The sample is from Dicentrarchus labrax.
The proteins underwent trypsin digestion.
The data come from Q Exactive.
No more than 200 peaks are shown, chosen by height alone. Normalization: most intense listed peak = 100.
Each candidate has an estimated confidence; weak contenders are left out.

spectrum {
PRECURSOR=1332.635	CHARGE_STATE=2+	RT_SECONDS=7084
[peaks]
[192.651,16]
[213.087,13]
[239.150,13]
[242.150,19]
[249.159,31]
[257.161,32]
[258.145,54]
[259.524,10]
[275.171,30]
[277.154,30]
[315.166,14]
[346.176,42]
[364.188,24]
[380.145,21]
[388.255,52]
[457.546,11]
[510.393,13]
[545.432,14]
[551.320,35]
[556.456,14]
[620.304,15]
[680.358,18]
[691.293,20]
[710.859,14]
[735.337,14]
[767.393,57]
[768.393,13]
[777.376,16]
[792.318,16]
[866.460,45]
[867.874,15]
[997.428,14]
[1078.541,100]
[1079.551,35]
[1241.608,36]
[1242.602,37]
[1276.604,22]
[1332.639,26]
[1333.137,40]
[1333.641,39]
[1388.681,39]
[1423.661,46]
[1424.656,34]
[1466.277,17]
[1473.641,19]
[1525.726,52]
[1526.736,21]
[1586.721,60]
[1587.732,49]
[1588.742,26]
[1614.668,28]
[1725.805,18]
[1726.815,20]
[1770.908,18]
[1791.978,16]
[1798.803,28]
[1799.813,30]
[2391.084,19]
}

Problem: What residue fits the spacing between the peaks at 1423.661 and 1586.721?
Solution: A gap of 163.060 fits tyrosine (Y), residue mass 163.063.

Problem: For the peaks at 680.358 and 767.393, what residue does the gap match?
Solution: The step is 87.035; serine (S) has residue mass 87.032 and matches it.

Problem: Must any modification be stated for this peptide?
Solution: Negative.

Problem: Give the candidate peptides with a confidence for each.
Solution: IYSLNEGYAQHFYPDVSEYLQK (prob. 99%)

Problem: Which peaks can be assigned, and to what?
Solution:
- 275.171: y2
- 388.255: y3
- 551.320: y4
- 680.358: y5
- 767.393: y6
- 866.460: y7
- 1078.541: y9
- 1241.608: y10
- 1388.681: y11
- 1525.726: y12
- 277.154: b2
- 364.188: b3
- 777.376: b7
- 1276.604: b11
- 1423.661: b12
- 1586.721: b13
- 1798.803: b15
- 257.161: y2-H2O
- 258.145: y2-NH3
- 346.176: b3-H2O
- 249.159: a2
- 1332.639: prec++
- 213.087: int(PD)
- 242.150: int(LQ)
- 315.166: int(SLN)
- 380.145: int(SEY)
- 691.293: int(PDVSEY)
- 768.393: y6 M+1
- 1079.551: y9 M+1
- 1242.602: y10 M+1
- 1333.137: prec++ M+1
- 1333.641: prec++ M+2
- 1424.656: b12 M+1
- 1526.736: y12 M+1
- 1587.732: b13 M+1
- 1588.742: b13 M+2
- 1799.813: b15 M+1

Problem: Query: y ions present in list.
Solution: y2, y3, y4, y5, y6, y7, y9, y10, y11 and y12.

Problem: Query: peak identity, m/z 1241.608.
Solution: Assignment for m/z 1241.608: y10, i.e. the last 10 residues (YPDVSEYLQK), charge 1+.

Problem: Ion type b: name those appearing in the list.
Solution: b2, b3, b7, b11, b12, b13 and b15.

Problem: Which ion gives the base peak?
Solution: Assignment for m/z 1078.541: y9, i.e. the last 9 residues (PDVSEYLQK), charge 1+.